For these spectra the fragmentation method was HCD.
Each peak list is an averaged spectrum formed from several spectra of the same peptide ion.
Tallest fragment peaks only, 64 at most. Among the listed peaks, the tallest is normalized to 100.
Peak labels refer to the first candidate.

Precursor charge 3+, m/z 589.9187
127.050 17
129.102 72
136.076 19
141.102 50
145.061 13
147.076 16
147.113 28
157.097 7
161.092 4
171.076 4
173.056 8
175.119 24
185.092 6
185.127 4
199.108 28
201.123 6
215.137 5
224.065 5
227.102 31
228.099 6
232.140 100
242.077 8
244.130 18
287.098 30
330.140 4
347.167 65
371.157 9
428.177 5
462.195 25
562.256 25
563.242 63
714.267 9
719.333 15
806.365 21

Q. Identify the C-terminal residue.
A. R, arginine.

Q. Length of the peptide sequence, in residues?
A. The peptide has 18 residues.

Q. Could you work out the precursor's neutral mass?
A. The value is 1766.734 Da, the product of (m/z − 1.00728) and 3.

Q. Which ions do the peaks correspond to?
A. {"y1": 175.119, "y2": 232.140, "y3": 347.167, "y4": 462.195, "y5": 563.242, "y7": 719.333, "y8": 806.365, "b2": 173.056, "b3": 287.098, "b8": 714.267, "y3-NH3": 330.140, "a2": 145.061, "internal GV-CO": 129.102, "internal GV": 157.097, "internal PS": 185.092, "internal VT": 201.123, "internal SGV": 244.130, "internal PSGE": 371.157, "internal PSGEG": 428.177}

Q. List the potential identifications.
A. N(+0.98)GNPSGEGFTSGVTN(+0.98)N(+0.98)GR 0.95